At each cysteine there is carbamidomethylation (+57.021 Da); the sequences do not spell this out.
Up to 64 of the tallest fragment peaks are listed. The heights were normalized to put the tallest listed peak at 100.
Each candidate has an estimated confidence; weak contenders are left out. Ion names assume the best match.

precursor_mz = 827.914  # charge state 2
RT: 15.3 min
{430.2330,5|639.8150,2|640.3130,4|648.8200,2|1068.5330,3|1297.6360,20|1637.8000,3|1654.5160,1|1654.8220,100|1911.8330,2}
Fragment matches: y4 (430.2330) | y11 (1068.5330) | precursor (1654.8220)
Proposed sequence: MAQGAKPGEGGQLPGEK (tentative, 60%)
Neutral mass: 1653.813 Da

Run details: organism=Flavobacterium johnsoniae. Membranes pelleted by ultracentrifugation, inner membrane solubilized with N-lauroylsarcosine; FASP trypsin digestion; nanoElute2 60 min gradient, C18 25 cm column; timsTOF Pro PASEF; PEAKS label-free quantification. The enzyme used for digestion was trypsin. Measurements were performed with timsTOF Pro as the instrument.